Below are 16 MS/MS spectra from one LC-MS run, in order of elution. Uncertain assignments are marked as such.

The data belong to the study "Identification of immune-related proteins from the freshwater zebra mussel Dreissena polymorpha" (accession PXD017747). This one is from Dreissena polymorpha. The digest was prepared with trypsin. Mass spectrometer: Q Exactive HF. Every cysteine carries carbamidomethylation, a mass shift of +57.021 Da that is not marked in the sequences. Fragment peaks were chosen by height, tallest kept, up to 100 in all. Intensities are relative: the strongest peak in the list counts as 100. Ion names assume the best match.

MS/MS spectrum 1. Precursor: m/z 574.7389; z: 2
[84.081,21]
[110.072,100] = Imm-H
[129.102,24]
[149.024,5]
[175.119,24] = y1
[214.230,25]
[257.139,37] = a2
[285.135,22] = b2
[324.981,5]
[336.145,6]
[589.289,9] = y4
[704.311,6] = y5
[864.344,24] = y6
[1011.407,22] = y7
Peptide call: HFCDYNHR (confidence 0.95)

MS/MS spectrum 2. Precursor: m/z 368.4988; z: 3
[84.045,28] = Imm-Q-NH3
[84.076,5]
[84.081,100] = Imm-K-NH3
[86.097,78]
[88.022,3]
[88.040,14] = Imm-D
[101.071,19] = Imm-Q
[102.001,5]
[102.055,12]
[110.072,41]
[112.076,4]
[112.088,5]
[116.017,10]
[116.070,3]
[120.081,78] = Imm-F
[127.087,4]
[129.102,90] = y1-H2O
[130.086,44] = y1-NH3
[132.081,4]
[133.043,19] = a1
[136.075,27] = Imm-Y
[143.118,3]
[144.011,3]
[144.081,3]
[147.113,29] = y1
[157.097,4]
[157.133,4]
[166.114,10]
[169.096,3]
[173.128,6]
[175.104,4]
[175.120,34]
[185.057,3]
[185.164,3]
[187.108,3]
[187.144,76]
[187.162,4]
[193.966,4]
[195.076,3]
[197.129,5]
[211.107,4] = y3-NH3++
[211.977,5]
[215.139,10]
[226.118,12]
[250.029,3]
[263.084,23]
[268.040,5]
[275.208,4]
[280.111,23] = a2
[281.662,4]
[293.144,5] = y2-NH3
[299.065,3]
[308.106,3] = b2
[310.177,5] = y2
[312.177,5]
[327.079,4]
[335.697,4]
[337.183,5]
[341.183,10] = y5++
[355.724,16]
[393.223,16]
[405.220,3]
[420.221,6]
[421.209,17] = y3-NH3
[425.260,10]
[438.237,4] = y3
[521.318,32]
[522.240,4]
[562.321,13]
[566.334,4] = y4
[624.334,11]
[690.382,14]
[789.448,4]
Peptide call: CFDDKQYK (confidence 0.95)

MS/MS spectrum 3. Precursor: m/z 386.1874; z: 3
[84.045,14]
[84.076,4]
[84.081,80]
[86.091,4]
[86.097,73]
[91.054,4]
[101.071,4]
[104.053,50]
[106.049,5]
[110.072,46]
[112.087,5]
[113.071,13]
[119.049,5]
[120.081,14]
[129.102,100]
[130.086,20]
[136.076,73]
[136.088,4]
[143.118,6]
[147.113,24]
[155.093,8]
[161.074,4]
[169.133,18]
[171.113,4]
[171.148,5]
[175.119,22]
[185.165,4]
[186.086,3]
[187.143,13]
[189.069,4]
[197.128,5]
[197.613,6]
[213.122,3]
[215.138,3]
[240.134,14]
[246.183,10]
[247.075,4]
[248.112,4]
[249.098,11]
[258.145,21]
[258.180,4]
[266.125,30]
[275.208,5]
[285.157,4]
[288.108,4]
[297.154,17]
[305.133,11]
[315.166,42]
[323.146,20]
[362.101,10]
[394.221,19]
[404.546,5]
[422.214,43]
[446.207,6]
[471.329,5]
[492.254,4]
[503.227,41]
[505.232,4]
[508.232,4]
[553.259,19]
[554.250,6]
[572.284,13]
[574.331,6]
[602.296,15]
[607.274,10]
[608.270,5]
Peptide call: unknown

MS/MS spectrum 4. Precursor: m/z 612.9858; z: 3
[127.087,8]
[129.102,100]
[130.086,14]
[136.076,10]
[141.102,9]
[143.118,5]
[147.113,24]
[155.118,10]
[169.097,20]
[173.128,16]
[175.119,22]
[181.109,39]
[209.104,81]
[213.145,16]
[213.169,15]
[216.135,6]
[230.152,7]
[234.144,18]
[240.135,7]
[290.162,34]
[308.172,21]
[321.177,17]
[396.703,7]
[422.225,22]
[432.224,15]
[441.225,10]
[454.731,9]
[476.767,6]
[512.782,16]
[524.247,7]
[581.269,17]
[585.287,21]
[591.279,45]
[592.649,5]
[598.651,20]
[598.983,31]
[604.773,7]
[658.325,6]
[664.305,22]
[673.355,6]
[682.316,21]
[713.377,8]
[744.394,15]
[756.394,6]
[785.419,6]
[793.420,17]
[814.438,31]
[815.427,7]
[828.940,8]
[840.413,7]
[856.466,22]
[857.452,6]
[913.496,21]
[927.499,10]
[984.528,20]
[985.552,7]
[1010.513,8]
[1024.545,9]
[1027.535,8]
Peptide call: not identified

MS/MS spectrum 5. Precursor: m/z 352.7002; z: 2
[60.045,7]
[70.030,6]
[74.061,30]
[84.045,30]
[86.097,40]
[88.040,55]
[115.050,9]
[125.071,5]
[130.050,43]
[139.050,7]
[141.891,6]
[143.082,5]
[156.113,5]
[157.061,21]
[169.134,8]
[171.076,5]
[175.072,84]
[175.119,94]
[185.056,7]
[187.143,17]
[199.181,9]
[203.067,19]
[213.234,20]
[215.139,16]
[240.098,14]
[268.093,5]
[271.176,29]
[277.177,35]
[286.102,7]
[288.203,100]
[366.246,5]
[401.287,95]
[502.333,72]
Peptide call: no peptide assigned

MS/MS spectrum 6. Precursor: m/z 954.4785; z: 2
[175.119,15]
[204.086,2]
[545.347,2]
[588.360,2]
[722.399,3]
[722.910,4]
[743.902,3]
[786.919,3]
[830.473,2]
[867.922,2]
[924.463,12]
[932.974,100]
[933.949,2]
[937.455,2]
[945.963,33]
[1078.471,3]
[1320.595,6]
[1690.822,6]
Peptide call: no reliable match

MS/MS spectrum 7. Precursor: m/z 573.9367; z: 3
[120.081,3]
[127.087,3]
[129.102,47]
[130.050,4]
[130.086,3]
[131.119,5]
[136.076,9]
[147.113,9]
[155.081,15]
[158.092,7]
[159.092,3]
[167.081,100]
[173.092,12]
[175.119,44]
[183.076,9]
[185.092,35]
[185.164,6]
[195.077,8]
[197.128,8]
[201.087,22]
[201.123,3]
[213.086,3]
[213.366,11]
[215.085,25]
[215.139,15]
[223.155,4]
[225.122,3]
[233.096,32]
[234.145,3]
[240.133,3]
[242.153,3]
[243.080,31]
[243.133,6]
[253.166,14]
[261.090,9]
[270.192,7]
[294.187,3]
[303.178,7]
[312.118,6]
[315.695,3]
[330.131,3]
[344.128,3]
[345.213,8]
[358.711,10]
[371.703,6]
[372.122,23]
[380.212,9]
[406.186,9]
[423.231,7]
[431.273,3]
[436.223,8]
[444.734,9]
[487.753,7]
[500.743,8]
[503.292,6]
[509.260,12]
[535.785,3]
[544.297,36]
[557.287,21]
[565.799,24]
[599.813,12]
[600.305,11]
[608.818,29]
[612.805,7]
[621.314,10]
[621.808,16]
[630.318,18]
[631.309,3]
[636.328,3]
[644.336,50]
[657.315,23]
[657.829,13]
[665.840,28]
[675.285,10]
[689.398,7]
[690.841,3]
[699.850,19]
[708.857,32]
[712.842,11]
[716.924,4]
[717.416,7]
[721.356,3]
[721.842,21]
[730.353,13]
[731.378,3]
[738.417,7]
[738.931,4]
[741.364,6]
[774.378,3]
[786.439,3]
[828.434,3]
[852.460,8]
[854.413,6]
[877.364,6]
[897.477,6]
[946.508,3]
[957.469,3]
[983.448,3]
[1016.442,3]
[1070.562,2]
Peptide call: no confident match

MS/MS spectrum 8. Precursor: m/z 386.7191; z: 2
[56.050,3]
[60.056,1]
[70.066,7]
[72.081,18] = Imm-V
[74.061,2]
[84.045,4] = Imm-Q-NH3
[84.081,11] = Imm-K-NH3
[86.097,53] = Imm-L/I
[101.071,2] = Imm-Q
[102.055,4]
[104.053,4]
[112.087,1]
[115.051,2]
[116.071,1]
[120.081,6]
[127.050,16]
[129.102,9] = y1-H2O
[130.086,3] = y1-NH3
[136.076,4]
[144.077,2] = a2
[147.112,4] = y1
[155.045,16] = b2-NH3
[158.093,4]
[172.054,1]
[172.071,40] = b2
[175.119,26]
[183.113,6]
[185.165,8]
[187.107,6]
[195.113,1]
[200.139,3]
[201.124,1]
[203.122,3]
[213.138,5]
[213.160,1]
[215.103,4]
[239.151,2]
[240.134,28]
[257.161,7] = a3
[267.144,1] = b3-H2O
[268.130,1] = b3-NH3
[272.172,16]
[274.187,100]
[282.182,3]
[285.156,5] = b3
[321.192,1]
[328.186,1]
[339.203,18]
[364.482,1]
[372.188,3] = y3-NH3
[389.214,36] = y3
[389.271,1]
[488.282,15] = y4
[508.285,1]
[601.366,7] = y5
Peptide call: GNIVQNK (confidence 0.55)

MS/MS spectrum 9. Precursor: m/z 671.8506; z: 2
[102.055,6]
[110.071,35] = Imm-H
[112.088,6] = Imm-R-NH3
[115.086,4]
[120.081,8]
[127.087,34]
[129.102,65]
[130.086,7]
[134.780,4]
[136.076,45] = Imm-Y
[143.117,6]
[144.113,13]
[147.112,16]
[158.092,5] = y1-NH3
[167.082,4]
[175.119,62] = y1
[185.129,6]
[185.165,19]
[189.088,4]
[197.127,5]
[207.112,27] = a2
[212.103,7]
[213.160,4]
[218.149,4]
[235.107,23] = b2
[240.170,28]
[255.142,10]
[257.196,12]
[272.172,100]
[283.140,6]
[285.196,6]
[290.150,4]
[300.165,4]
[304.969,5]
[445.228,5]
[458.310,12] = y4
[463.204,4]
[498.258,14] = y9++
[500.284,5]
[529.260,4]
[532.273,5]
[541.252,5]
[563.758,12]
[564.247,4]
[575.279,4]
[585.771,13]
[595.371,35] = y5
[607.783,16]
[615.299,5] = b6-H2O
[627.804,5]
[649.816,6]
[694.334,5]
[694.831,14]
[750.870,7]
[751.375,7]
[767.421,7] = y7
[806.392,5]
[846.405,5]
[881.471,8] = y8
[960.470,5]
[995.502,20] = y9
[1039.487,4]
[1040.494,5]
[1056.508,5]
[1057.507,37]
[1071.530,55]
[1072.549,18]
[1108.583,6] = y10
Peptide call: YALNNGDHGIIR (confidence 0.80)

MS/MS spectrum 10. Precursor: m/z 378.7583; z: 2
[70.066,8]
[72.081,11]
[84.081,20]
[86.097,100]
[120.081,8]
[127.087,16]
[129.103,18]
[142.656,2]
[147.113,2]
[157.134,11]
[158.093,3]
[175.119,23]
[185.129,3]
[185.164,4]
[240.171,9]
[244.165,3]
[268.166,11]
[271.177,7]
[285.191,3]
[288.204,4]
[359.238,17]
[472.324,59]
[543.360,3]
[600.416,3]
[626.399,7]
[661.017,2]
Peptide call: no peptide assigned

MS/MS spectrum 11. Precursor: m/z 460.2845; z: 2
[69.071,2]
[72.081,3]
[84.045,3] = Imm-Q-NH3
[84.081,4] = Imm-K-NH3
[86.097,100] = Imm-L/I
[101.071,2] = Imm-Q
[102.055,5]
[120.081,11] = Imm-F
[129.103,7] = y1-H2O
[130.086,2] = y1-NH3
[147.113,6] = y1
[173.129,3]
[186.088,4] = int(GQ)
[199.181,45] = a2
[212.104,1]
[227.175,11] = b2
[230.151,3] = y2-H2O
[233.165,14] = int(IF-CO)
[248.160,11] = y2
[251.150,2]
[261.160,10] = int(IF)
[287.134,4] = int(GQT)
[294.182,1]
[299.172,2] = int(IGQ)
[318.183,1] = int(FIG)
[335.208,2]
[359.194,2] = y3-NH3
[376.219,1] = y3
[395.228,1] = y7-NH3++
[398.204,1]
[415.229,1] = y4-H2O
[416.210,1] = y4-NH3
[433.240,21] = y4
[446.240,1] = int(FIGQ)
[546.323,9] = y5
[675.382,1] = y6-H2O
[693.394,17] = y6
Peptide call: IIFIGQTK (confidence 0.80) / LIFIGQTK (confidence 0.15)
Leucine and isoleucine cannot be told apart here.

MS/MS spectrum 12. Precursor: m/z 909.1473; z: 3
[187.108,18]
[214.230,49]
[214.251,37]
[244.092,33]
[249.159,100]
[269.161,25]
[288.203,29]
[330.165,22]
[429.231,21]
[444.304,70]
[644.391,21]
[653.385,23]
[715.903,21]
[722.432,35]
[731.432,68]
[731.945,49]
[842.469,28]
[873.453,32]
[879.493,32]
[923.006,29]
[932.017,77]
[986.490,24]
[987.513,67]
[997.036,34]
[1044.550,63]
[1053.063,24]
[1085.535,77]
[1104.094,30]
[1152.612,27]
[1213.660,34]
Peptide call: no peptide assigned

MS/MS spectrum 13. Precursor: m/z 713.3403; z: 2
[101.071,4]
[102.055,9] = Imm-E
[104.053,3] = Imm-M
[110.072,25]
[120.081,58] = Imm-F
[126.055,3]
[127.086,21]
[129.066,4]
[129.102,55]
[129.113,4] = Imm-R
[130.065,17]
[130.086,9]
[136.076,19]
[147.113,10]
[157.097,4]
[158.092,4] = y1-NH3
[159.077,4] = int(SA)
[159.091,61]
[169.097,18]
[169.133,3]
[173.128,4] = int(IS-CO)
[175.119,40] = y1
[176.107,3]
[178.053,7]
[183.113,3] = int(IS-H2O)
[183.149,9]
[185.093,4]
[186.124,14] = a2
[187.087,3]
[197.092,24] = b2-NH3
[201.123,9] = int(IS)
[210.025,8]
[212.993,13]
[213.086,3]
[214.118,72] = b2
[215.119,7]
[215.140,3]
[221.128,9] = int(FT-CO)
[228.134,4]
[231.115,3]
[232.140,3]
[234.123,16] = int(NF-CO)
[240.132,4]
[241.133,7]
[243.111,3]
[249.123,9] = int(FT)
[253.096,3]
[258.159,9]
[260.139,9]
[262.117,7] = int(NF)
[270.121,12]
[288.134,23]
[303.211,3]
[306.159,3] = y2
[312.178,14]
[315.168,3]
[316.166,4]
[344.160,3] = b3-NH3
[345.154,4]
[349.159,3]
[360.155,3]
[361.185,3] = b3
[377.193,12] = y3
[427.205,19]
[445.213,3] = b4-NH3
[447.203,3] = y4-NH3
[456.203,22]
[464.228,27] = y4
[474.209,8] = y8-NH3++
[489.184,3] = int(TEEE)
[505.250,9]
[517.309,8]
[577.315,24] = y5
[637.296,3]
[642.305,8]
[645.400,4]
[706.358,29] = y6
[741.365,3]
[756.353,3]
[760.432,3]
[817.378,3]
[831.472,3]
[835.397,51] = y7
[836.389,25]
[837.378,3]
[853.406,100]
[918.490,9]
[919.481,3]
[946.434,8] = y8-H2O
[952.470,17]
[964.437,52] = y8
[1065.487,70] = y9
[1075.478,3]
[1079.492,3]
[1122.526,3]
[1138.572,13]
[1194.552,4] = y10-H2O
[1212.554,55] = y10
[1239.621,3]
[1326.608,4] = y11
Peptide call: VNFTEEEISAMR (confidence 0.99)
Probable second peptide in the scan: WTWVPNHWSGR (2+, m/z 713.34): y2 232.140, b2 288.134, y4 505.250, y5 642.305, y6 756.353, y7 853.406, y8 952.470

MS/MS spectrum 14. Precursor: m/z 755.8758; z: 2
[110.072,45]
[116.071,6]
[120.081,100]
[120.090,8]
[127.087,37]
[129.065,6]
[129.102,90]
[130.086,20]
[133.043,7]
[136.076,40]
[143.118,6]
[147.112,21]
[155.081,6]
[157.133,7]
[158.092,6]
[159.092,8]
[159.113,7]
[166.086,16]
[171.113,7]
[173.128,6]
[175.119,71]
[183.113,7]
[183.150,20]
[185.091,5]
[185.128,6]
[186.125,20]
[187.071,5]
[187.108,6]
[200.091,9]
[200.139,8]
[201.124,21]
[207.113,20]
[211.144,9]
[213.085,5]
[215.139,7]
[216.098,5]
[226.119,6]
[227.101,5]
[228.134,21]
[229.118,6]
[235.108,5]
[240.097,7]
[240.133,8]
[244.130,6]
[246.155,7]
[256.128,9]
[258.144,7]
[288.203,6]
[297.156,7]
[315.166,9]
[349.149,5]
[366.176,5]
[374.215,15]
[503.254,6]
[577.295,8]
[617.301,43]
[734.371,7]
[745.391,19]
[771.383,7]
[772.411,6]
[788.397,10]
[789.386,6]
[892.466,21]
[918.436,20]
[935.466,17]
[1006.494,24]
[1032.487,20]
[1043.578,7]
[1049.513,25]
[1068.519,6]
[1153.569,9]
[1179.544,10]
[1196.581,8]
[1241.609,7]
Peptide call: unassigned

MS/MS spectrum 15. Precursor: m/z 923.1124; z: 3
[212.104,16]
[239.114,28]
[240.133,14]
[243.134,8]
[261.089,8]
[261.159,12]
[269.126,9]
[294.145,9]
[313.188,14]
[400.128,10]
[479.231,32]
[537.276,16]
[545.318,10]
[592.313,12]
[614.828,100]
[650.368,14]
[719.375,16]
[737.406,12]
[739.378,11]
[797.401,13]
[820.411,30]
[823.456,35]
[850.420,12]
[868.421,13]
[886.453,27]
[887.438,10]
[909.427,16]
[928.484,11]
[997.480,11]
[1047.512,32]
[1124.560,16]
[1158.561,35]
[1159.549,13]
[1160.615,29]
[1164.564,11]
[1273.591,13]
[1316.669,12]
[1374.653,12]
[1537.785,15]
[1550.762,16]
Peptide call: not identified

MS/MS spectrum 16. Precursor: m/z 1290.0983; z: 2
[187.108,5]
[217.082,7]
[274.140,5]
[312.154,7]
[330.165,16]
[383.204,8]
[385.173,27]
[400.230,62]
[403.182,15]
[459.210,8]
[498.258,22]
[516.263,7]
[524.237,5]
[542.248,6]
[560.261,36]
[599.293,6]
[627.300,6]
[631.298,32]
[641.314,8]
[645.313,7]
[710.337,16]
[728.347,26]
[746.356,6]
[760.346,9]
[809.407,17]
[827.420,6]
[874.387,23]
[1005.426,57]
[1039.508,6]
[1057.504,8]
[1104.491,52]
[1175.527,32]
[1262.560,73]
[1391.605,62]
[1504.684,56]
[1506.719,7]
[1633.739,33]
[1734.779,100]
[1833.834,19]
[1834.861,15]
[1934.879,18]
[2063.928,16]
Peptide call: unassigned